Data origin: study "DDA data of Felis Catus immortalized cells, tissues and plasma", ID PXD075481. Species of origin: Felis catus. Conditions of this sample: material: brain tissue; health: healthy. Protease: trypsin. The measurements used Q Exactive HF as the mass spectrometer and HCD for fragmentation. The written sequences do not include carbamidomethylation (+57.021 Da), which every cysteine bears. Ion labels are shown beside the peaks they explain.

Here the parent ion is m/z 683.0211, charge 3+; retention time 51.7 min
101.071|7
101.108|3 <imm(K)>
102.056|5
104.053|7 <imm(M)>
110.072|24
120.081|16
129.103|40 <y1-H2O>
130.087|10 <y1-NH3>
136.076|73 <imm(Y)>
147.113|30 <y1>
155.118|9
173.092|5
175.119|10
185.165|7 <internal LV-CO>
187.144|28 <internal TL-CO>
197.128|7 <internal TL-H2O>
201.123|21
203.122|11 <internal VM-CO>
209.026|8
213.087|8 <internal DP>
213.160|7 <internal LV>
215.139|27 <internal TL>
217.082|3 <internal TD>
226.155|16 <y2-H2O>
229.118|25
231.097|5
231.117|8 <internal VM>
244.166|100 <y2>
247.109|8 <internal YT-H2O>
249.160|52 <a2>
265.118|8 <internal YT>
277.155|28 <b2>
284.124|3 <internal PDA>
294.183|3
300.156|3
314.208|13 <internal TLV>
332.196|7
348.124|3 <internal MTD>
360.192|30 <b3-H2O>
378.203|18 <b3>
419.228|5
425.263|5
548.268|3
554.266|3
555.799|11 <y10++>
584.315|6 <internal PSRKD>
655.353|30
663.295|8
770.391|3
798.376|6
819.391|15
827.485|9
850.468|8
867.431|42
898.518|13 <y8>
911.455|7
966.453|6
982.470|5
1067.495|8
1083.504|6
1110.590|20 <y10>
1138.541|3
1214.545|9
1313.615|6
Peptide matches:
- LYTLVMTDPDAPSRKDPK - strong
Mass error: -2.0 ppm
Share of listed intensity explained: 64%
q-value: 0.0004
Measured neutral mass: 2046.041 Da